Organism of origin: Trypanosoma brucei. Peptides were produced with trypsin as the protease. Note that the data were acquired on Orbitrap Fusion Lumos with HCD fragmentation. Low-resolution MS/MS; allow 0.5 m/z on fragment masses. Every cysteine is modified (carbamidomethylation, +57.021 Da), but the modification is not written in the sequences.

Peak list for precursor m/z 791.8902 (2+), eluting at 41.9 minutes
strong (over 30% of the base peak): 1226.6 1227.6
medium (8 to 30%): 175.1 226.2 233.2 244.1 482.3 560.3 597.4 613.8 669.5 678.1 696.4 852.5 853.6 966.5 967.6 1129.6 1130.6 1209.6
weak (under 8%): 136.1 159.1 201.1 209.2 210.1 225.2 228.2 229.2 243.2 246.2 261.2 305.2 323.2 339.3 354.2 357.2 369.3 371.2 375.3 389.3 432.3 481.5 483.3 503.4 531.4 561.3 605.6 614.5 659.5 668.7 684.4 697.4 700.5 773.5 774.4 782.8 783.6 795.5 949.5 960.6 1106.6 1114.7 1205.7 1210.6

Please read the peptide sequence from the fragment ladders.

From precursor m/z 791.8902 and charge 2+, the neutral mass comes to 1581.766 Da.

y ions, from the C-terminus, starting at water plus a proton (19.018):
y1 175.1: +156.1 = R
y3 482.3: +307.2 = perhaps C(+57.02) + F, or C(+57.02) + M(+15.99) (order unknown)
y4 597.4: +115.1 = D
y5 696.4: +99.0 = V
y6 795.5: +99.1 = V
y7 852.5: +57.0 = G
y8 966.5: +114.0 = N
y9 1129.6: +163.1 = Y
y10 1226.6: +97.0 = P
Difference between MH+ and the last y ion: 356.2 = a gap that this step does not resolve

The b ladder begins at 1.007 (a proton) and is read from the N-terminus:
b2 229.2: +228.2 = perhaps D + L/I, or E + V, or M + P, or N + N (order unknown)
b3 357.2: +128.0 = K/Q

So far the sequence reads <228.2>(K/Q)PYNGVVD<307.2>R, with masses in place of the unread parts.

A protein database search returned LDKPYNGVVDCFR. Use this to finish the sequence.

228.2: LD, 228.111 by calculation
307.2: C[Carbamidomethyl]F, 307.099 by calculation
Whole peptide: calculated 1581.761 Da, measured 1581.766.

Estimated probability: 0.99
Ions assigned: 1226.6 y10, 1227.6 y10 13C, 852.5 y7, 966.5 y8, 482.3 y3, 678.1 y11²⁺, 1129.6 y9, 696.4 y5, 613.8 y10²⁺, 967.6 y8 13C, 1130.6 y9 13C, 175.1 y1, 597.4 y4, 1209.6 y10-NH3, 853.6 y7 13C, 795.5 y6, 339.3 b3-H2O, 697.4 y5 13C, 357.2 b3, 483.3 y3 13C, 949.5 y8-NH3, 136.1 imm. Y, 229.2 b2, 201.1 a2, 1210.6 y10-NH3 13C, 305.2 y2-NH3